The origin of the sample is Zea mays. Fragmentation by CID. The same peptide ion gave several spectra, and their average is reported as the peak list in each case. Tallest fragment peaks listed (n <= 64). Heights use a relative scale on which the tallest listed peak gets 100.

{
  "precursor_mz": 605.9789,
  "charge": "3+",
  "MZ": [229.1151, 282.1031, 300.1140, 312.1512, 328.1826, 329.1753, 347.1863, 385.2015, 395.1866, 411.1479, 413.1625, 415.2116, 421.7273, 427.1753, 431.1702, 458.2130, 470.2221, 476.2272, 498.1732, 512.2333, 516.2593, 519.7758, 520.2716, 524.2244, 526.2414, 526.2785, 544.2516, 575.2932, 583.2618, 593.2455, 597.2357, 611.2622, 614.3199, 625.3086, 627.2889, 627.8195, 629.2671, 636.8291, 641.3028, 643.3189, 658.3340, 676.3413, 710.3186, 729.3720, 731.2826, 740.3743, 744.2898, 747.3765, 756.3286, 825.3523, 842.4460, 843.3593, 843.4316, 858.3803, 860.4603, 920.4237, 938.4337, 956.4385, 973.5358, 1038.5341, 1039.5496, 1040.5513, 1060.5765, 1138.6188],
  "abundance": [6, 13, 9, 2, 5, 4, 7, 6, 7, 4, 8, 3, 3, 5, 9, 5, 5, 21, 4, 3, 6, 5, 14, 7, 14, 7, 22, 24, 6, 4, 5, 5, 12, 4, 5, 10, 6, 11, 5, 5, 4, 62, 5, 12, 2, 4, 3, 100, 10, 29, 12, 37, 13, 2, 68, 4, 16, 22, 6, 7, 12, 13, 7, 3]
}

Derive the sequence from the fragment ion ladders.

Precursor at m/z 605.9789 and 3+, hence neutral mass 1814.915 Da.

y series, C-terminal end first, starting from the mass of water plus a proton (19.018):
y(n) 347.1863: +328.1685 = residues left unassigned
y(n) 476.2272: +129.0409 = E
y(n) 575.2932: +99.0660 = V
y(n) 676.3413: +101.0481 = T
y(n) 747.3765: +71.0352 = A
y(n) 860.4603: +113.0838 = L/I
y(n) 973.5358: +113.0755 = L/I
y(n) 1060.5765: +87.0407 = S
What remains between the final y ion and the whole peptide (MH+)? 755.35 = residues left unassigned

For the b series, read from the N-terminus and start from a proton (1.007):
b2 229.1151: +228.1078 = a gap that could be D + L/I, or E + V, or M + P
b3 328.1826: +99.0675 = V
b4 415.2116: +87.0290 = S
b5 544.2516: +129.0400 = E
b6 641.3028: +97.0512 = P
b7 756.3286: +115.0258 = D
b8 843.3593: +87.0307 = S
b9 956.4385: +113.0792 = L/I

Partial sequence: (228.1078 Da)VSEPDSLLATVE(328.1685 Da). L is written for L/I.

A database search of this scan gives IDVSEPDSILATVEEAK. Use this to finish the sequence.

228.1078: ID, 228.111 by calculation
328.1685: EAK, 328.175 by calculation
The peptide's calculated mass is 1814.915 Da.

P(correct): 99%
What each peak is:
- b2, 229.1151
- internal PDS-H2O, 282.1031
- internal PDS, 300.1140
- b3, 328.1826
- y3-H2O, 329.1753
- y3, 347.1863
- b4, 415.2116
- y8-H2O²⁺, 421.7273
- internal DVSE, 431.1702
- y4-H2O, 458.2130
- y4, 476.2272
- a5, 516.2593
- b5-H2O, 526.2414
- internal PDSIL, 526.2785
- b5, 544.2516
- y5, 575.2932
- y12-H2O²⁺, 627.8195
- y12²⁺, 636.8291
- b6, 641.3028
- y6-H2O, 658.3340
- y6, 676.3413
- y7-H2O, 729.3720
- y7, 747.3765
- b7, 756.3286
- b8-H2O, 825.3523
- y8-H2O, 842.4460
- b8, 843.3593
- y8-NH3, 843.4316
- y8, 860.4603
- b9-H2O, 938.4337
- b9, 956.4385
- y9, 973.5358
- y10, 1060.5765